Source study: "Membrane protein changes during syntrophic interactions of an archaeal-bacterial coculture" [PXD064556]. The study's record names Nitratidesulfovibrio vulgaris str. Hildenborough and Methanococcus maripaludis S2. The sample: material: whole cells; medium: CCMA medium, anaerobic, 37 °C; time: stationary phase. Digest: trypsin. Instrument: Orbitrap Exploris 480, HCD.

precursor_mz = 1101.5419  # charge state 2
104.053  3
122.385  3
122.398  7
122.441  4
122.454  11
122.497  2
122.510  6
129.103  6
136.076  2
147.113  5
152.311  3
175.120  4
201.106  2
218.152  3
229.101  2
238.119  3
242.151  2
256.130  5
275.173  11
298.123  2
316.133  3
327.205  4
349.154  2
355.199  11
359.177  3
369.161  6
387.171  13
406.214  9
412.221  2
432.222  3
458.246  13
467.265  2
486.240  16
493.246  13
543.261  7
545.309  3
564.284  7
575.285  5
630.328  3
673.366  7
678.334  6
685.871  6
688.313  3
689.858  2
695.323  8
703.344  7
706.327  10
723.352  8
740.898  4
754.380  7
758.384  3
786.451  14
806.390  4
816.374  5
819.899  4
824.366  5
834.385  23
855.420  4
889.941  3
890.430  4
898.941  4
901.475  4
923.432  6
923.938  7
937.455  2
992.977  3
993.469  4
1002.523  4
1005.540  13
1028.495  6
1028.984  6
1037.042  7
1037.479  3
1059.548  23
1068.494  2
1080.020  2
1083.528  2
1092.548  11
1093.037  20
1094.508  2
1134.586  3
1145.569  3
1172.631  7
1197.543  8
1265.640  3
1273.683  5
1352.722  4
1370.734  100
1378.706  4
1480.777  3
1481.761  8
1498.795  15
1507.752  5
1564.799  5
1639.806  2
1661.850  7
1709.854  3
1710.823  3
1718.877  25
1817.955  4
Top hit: KLDRITYDEMLEMASMGAK
How sure: confident
Modified residues: none; Backbone bonds with an ion: 13 of 18; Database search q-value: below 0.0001; Source protein: Aspartokinase (DVU_1913, Q72AS8); Position in protein: 191-209; Neutral mass: 2201.069 Da; Residues whose order the peaks leave open: L2-D3, R4-D8
Labelled peaks:
Imm-M: 104.05
y1-H2O: 129.10
Imm-Y: 136.08
y1: 147.11
y2: 218.15
y3: 275.17
y4: 406.21
y5: 493.25
y6: 564.28
b11 2+: 689.86
y7: 695.32
b12 2+: 754.38
b13 2+: 819.90
y8: 824.37
b14 2+: 855.42
b15-H2O 2+: 889.94
b15-NH3 2+: 890.43
b15 2+: 898.94
y16 2+: 923.43
y16 2+ M+1: 923.94
y9: 937.46
b17 2+: 992.98
b8: 1005.54
b18 2+: 1028.50
y18-NH3 2+: 1028.98
y18 2+: 1037.48
y10: 1068.49
precursor-H2O 2+: 1092.55
precursor-NH3 2+: 1093.04
b9: 1134.59
y11: 1197.54
b10: 1265.64
b11: 1378.71
b12: 1507.75